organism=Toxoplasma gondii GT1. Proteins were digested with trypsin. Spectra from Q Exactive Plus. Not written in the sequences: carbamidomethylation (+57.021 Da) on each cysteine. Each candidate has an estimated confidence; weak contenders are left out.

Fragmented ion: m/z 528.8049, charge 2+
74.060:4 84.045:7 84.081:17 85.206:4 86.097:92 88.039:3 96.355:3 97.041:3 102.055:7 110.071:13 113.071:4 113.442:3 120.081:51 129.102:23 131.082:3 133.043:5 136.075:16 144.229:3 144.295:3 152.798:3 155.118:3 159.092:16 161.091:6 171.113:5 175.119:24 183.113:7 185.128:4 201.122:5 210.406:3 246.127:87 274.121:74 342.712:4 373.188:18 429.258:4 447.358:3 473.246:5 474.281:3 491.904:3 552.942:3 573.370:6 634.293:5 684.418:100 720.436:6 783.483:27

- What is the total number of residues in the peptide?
  8 amino acid residues.

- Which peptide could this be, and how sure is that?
  CLVPLWLR
Confidence: good

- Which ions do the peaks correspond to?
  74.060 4 none
84.045 7 none
84.081 17 none
85.206 4 none
86.097 92 immonium L/I
88.039 3 none
96.355 3 none
97.041 3 none
102.055 7 none
110.071 13 none
113.071 4 none
113.442 3 none
120.081 51 none
129.102 23 none
131.082 3 none
133.043 5 a1
136.075 16 none
144.229 3 none
144.295 3 none
152.798 3 none
155.118 3 none
159.092 16 immonium W
161.091 6 none
171.113 5 none
175.119 24 y1
183.113 7 none
185.128 4 none
201.122 5 none
210.406 3 none
246.127 87 a2
274.121 74 b2
342.712 4 y5^2
373.188 18 b3
429.258 4 none
447.358 3 none
473.246 5 none
474.281 3 y3
491.904 3 none
552.942 3 none
573.370 6 none
634.293 5 none
684.418 100 y5
720.436 6 none
783.483 27 y6

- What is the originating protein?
  Leucine rich repeat protein (TGGT1_313370, S7W864), residues 284 to 291.

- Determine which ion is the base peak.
  The signal at m/z 684.418 is annotated y5: the last 5 residues (PLWLR), charge 1+.